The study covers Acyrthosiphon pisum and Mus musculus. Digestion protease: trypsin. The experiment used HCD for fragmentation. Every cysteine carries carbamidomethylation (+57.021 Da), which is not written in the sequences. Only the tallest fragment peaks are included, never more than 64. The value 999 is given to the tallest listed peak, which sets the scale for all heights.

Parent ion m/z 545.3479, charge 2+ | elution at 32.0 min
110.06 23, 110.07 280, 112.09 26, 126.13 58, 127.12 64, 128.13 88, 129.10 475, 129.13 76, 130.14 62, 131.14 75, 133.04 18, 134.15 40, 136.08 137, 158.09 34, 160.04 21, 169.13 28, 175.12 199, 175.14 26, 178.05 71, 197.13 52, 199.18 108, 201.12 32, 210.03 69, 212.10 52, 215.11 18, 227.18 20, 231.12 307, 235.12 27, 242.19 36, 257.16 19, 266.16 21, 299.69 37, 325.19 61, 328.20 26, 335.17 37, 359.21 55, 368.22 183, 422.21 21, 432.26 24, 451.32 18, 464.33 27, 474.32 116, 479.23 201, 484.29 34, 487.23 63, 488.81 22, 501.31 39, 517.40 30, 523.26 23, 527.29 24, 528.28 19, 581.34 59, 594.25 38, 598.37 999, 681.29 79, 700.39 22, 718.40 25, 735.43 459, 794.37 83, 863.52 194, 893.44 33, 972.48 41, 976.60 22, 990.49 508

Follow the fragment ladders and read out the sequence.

The neutral mass calculated from the precursor m/z 545.3479 and charge 2+ is 1088.681 Da.

From the C-terminus, the y series, with water plus one proton (19.018) as its origin:
y1 175.12: +156.10 = R
y(n) 501.31: +326.19 = an unassigned stretch
y(n) 598.37: +97.06 = P
y(n) 735.43: +137.06 = H
y(n) 863.52: +128.09 = K
y(n) 976.60: +113.08 = L/I
End of the y ladder to MH+: 113.09 = L/I

Reading, N- to C-terminus: LLKHP[gap 326.19]R (unresolved stretches are given as masses). Each L may be isoleucine.

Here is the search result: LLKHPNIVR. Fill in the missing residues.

Gap 326.19 -> NIV (326.195)
Whole peptide: calculated 1088.682 Da, measured 1088.681.

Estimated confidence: 0.99
Peak labels: immonium H (110.07), immonium R-NH3 (112.09), y1-NH3 (158.09), y1 (175.12), a2 (199.18), internal PN (212.10), b2 (227.18), internal HP (235.12), internal LK (242.19), y2-NH3 (257.16), internal KH (266.16), y5++ (299.69), internal PNI (325.19), y6++ (368.22), y7++ (432.26), b4-H2O (474.32), y4-NH3 (484.29), y8++ (488.81), y4 (501.31), y5-NH3 (581.34), y5 (598.37), y6-NH3 (718.40), y6 (735.43), y7 (863.52), y8 (976.60)